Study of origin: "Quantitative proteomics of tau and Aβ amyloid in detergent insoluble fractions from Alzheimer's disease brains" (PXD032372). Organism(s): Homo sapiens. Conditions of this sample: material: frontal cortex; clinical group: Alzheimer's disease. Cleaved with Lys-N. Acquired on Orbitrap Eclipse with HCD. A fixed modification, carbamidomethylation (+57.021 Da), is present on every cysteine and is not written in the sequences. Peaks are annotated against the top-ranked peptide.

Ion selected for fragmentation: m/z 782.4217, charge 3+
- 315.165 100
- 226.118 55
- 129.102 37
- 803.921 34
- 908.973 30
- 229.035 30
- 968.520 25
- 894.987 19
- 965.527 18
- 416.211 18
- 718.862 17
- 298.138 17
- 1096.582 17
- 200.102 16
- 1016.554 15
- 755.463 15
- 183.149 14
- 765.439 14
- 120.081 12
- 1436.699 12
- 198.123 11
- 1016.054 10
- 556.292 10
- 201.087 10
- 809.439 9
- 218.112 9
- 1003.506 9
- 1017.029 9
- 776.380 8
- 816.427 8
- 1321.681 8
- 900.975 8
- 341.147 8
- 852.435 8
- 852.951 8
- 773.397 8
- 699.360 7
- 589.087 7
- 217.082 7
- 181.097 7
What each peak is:
218.112	y(2)
315.165	y(3)
416.211	y(4)
968.520	b(9)
1096.582	b(10)
1321.681	b(13)
1436.699	b(14)
718.862	b(14)++
803.921	b(16)++
852.435	b(17)++
908.973	b(18)++
965.527	b(19)++
1016.054	b(20)++
200.102	y(2)-H2O
201.087	y(2)-NH3
298.138	y(3)-NH3
226.118	b(2)-NH3
1016.554	b(20)++ 13C
Sequence: KNLRVNAGDQPGADLGPLITPQA
Confidence in the match: 0.90
Monoisotopic mass: 2344.2499 Da
Error: -2.8 ppm
Matched intensity: 61%
Measured neutral mass: 2344.243 Da